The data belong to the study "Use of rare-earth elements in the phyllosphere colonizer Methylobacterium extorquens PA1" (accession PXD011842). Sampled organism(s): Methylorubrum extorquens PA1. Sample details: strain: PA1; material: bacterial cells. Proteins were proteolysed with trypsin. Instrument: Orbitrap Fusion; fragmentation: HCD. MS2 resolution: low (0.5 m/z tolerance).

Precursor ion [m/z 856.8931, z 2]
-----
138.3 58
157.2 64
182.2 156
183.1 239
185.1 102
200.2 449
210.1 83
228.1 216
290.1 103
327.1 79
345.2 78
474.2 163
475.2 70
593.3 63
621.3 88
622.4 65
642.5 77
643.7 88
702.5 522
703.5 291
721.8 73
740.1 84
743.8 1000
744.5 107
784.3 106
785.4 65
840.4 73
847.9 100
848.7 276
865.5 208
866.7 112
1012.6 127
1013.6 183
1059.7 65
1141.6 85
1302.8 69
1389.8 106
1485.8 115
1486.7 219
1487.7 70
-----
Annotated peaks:
mz,ion
743.8,y12²⁺
702.5,y6
200.2,a2
703.5,y6 isotope
228.1,b2
865.5,y7
474.2,y4
1012.6,y8
1485.8,y12
866.7,y7 isotope
847.9,precursor-H2O²⁺
1141.6,y9
210.1,b2-H2O
327.1,y3-H2O
345.2,y3
642.5,y10-H2O²⁺
475.2,y4 isotope
157.2,y1-H2O
Proposed sequence: QVPSC[Carbamidomethyl]EFYPMEAVR (confident, 99%)
Modified residues: carbamidomethylation on C5
Formula: C75H113N19O23S2
Intensity explained: 61%
Bonds covered: 7 of 13
Source protein: UDP-glucose 4-epimerase (capD, A0A2N9ALR5)
Position in protein: 85-98
Measured neutral mass: 1711.772 Da